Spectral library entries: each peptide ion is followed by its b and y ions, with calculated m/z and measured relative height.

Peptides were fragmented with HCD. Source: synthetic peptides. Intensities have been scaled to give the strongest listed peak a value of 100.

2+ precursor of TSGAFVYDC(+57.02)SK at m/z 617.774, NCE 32
147.113 4 y1
189.087 32 b2
234.145 8 y2
246.108 37 b3
317.146 24 b4
386.171 1 y6 2+
394.175 40 y3
459.705 2 y7 2+
464.214 8 b5
509.202 38 y4
563.282 3 b6
672.266 100 y5
771.334 69 y6
918.403 65 y7
989.440 13 y8
1046.461 47 y9
1133.493 7 y10

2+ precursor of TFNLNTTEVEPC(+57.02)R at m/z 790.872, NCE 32
175.119 10 y1
249.123 44 b2
363.166 47 b3
432.202 89 y3
476.250 16 b4
561.245 33 y4
660.313 35 y5
789.356 35 y6
890.404 62 y7
991.451 63 y8
1105.494 100 y9
1218.578 42 y10
1332.621 34 y11

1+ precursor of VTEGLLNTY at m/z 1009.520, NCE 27
182.081 2 y1
201.123 12 b2
283.129 22 y2
330.166 5 b3
387.187 41 b4
397.172 16 y3
500.271 100 b5
510.256 19 y4
613.356 60 b6
623.340 5 y5
680.361 7 y6
727.398 29 b7
809.404 7 y7
828.446 28 b8
910.452 3 y8